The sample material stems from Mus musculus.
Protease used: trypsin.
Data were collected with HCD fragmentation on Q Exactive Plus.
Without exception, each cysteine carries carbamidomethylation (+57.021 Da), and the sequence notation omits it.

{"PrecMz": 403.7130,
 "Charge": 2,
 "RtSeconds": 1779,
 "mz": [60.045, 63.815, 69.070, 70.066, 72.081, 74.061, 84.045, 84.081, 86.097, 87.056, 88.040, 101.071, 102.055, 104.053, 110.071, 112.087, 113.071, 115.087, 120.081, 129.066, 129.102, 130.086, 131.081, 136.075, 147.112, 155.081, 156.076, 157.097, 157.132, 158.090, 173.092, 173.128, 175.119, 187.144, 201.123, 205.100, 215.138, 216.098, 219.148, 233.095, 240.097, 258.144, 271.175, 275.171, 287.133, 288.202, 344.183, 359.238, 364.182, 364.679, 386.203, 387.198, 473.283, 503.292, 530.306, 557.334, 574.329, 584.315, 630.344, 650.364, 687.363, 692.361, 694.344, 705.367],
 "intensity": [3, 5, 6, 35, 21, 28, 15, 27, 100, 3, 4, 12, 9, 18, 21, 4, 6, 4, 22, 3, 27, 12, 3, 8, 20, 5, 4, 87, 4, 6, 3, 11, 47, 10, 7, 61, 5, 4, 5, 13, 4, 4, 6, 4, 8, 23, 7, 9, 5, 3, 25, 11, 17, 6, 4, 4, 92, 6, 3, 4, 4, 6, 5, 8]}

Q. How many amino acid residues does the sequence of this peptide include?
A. Length: 7 residues.

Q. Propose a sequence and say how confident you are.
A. {"TMTNALR": "almost certain"}

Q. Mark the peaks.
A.
a1+: 74.06
immonium L/I: 86.10
immonium N: 87.06
immonium M: 104.05
immonium R-NH3: 112.09
y1-NH3+: 158.09
y1+: 175.12
a2+: 205.10
internal TN: 216.10
b2+: 233.10
y2-NH3+: 271.18
internal TNA: 287.13
y2+: 288.20
y6-H2O++: 344.18
y3+: 359.24
y4+: 473.28
y5+: 574.33
y6-H2O+: 687.36
y6+: 705.37

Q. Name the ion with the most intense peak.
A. For m/z 86.097, the assignment is immonium L/I: the immonium ion of leucine or isoleucine.

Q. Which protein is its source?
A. 26S proteasome non-ATPase regulatory subunit 3 (Psmd3, P14685), residues 304 to 310.

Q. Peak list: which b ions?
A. b2.